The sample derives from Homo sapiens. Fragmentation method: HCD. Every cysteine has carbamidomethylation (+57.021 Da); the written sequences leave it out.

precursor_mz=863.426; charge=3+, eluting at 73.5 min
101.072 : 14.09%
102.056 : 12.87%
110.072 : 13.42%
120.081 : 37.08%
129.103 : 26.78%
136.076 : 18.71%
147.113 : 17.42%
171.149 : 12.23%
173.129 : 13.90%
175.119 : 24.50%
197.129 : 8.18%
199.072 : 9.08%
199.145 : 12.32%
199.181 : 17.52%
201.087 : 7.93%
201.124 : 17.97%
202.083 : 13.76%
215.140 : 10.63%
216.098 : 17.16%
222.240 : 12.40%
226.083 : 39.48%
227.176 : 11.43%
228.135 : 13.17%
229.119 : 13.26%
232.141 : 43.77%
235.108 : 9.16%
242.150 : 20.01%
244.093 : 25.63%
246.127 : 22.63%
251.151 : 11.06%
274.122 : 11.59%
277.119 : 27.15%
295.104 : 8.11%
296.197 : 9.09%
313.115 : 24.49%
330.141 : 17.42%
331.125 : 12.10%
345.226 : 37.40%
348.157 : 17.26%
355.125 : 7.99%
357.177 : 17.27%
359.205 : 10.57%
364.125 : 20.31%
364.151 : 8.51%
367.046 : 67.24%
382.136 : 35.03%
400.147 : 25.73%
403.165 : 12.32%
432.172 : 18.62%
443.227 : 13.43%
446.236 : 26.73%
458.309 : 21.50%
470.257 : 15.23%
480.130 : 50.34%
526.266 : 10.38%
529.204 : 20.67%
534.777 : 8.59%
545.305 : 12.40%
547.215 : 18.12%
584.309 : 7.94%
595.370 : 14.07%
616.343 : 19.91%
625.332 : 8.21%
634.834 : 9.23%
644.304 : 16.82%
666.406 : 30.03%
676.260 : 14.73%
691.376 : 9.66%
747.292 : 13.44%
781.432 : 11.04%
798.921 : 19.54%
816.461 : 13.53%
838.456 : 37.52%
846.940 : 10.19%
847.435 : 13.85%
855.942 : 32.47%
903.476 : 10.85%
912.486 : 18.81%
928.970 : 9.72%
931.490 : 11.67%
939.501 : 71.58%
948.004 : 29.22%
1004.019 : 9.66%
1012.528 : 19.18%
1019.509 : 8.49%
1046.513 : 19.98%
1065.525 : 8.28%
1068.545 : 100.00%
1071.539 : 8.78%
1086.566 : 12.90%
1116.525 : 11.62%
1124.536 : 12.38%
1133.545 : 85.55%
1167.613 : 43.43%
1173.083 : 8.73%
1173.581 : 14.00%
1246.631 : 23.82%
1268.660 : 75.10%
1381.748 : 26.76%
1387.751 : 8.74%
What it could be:
  ENSSFEAINSQLTVETGDAHIIGR, probability 0.99
Elemental formula: C109H174N32O41 | Theoretical neutral mass: 2587.2514 Da | Explained intensity: 64% | Backbone bonds with an ion: 20 of 23 | Protein match: Repressor of RNA polymerase III transcription MAF1 homolog (MAF1, Q9H063) | Position in protein: 5-28 | Protein's organism: Homo sapiens
Peak identities: 175.119 (y1), 232.141 (y2), 345.226 (y3), 458.309 (y4), 595.370 (y5), 666.406 (y6), 781.432 (y7), 838.456 (y8), 939.501 (y9), 470.257 (y9(2+)), 1068.545 (y10), 534.777 (y10(2+)), 1167.613 (y11), 584.309 (y11(2+)), 1268.660 (y12), 634.834 (y12(2+)), 1381.748 (y13), 691.376 (y13(2+)), 798.921 (y15(2+)), 855.942 (y16(2+)), 912.486 (y17(2+)), 948.004 (y18(2+)), 1012.528 (y19(2+)), 1173.083 (y22(2+)), 244.093 (b2), 331.125 (b3), 526.266 (y10-NH3(2+)), 846.940 (y16-H2O(2+)), 847.435 (y16-NH3(2+)), 903.476 (y17-H2O(2+)), 1004.019 (y19-NH3(2+)), 226.083 (b2-H2O), 313.115 (b3-H2O), 400.147 (b4-H2O), 547.215 (b5-H2O), 676.260 (b6-H2O), 747.292 (b7-H2O), 102.056 (a1), 216.098 (a2), 173.129 (int(TV-CO)), 197.129 (int(LT-H2O)), 199.181 (int(II-CO)), 201.087 (int(EA)), 201.124 (int(TV)), 202.083 (int(NS)), 215.140 (int(LT)), 227.176 (int(II)), 228.135 (int(IN)), 229.119 (int(VE)), 235.108 (int(SF)), 242.150 (int(QL)), 251.151 (int(HI)), 277.119 (int(FE)), 330.141 (int(NSQ)), 348.157 (int(FEA)), 364.151 (int(SFE)), 443.227 (int(INSQ)), 101.072 (imm Q), 110.072 (imm H), 120.081 (imm F), 1173.581 (y22(2+)+i)